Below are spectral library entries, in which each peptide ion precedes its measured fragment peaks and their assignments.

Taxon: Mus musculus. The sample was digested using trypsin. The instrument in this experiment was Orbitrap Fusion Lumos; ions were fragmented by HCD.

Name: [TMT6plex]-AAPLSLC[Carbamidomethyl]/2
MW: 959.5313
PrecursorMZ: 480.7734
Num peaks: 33
133.043 19 immonium C(cam)
134.027 1
144.011 2
162.022 25
173.129 4 internal LS-CO
178.204 2
179.048 80 y1
183.149 1 internal PL-CO
201.124 1 internal LS
211.144 2 internal PL
230.170 12 tag ion
235.152 2
273.213 10 a1
280.166 4 internal PLS-H2O
292.133 10 y2
298.176 2 internal PLS
301.208 32 b1
344.250 16 a2
368.750 2
372.245 100 b2
425.308 3
469.298 16 b3
554.387 23 a4
582.381 47 b4
625.423 2
639.403 3
641.419 23 a5
651.403 49 b5-H2O
669.413 50 b5
736.492 2
754.502 5 a6
764.487 2 b6-H2O
782.497 2 b6
Match probability: 99%

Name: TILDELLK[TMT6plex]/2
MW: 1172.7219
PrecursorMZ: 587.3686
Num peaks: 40
120.081 4
142.123 3
143.118 3
178.199 3
178.205 4
183.113 2
187.144 100 a2
197.128 3 b2-H2O
199.180 3 internal IL-CO
201.123 6 internal LD-CO
215.139 34 b2
217.082 2 internal DE-CO
227.175 2 internal IL
229.118 15 internal LD
230.170 16 tag ion
243.134 2 internal EL
245.077 10 internal DE
310.212 2 b3-H2O
312.156 2
328.114 2
328.223 2 b3
330.166 2
340.150 2 internal LDE-H2O
342.202 2 internal ILD
358.161 19 internal LDE
376.276 68 y1
425.240 3 b4-H2O
430.286 2
441.198 6
443.250 4 b4
459.209 2
471.245 4 internal ILDE
489.360 76 y2
554.282 3 b5-H2O
602.444 38 y3
713.476 7 y4-H2O
731.486 30 y4
846.513 47 y5
941.586 3 y6-H2O
959.596 38 y6
Match probability: 99%

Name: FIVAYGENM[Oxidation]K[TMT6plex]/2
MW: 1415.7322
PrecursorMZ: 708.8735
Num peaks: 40
120.081 38 immonium F
136.076 21 immonium Y
143.118 3 internal VA-CO
171.113 4 internal VA
207.113 8 internal AY-CO
213.160 4 internal IV
221.092 3 internal YG
230.170 24 tag ion
233.165 100 a2
235.108 6 internal AY
261.160 71 b2
273.213 4
284.197 4 internal IVA
292.129 3 internal AYG
301.244 5
351.207 5
360.228 21 b3
376.276 30 y1
382.176 4
431.266 4 b4
459.313 20 y2-CH4SO
523.311 9 y2
556.329 4
573.356 32 y3-CH4SO
637.354 13 y3
684.388 4
702.398 15 y4-CH4SO
703.438 6
741.409 4
742.393 5
759.420 86 y5-CH4SO
766.397 5 y4
823.418 25 y5
905.456 4
922.483 57 y6-CH4SO
976.494 4
986.481 13 y6
993.520 44 y7-CH4SO
1057.518 9 y7
1092.588 20 y8-CH4SO
Match probability: 99%

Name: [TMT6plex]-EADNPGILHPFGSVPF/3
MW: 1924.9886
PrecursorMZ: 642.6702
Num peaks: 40
120.081 8 immonium F
178.201 15
217.133 15
230.170 10 tag ion
235.119 7 internal HP
245.128 8 y2-H2O
263.139 100 y2
302.150 9 internal PFG
359.213 7 b1
371.171 16
376.276 15
389.182 7 internal PFGS
407.201 9
463.743 4
473.329 6
545.277 30 b3
555.334 7
575.318 5
588.814 9 b9^2
589.316 11 b9^2 isotope
659.320 32 b4
704.375 10
711.377 5
732.354 12
739.887 6
740.413 5
773.896 4 b13-H2O^2
774.398 18
783.403 4
813.394 52 b6
817.451 7
845.439 11
898.482 19 a7
926.478 64 b7
1012.571 5
1039.561 60 b8
1148.628 4 a9
1149.628 7
1176.619 11 b9
1177.623 13 b9 isotope
Match probability: 99%

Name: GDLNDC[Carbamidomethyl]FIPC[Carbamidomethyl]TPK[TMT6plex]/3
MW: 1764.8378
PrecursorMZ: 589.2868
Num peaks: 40
120.081 15 immonium F
133.043 5 immonium C(cam)
136.076 3
167.081 8
178.202 27
201.123 3
230.077 4 internal ND
230.096 11 internal PC[Carbamidomethyl]-CO
230.170 19 tag ion
233.165 3
237.168 16 y2^2
258.091 17 internal PC[Carbamidomethyl]
268.129 11 b3-H2O
276.065 7 internal DC[Carbamidomethyl]
278.687 3 y3-H2O^2
280.111 7 internal C[Carbamidomethyl]F-CO
286.140 3 b3
299.099 5
308.106 6 internal C[Carbamidomethyl]F
332.124 6
343.161 5 internal DLN
359.139 4 internal PC[Carbamidomethyl]T
373.081 3
376.276 48 y1
390.108 7 internal NDC[Carbamidomethyl]
416.233 3 y5^2
423.133 3 internal DC[Carbamidomethyl]F
446.167 4
473.328 100 y2
489.359 4
515.209 3 b5
530.350 3
539.339 5
556.366 5 y3-H2O
574.376 18 y3
584.360 4
625.387 4
723.441 3
734.405 9 y4
831.458 14 y5
Match probability: 99%

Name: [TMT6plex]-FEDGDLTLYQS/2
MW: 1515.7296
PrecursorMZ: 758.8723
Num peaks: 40
136.075 42 immonium Y
178.201 16
178.207 3
181.097 8
197.128 2
198.087 2
199.071 5
216.097 19 y2-H2O
217.081 14 y2-NH3
230.170 8 tag ion
234.108 5 y2
249.159 4
275.102 3
292.129 9 internal YQ
349.243 3 a1
376.275 3
377.238 6 b1
486.237 3
495.242 6
504.248 6
506.281 8 b2
621.308 25 b3
678.330 6 b4
721.373 3
775.346 4 b5-H2O
793.357 100 b5
878.447 4 a6
906.440 33 b6
963.463 18
969.413 2
979.494 10 a7
989.478 66 b7-H2O
1007.488 46 b7
1074.569 3
1076.546 3
1092.577 6 a8
1102.561 9 b8-H2O
1120.573 13 b8
1255.636 2 a9
1283.634 2 b9
Match probability: 99%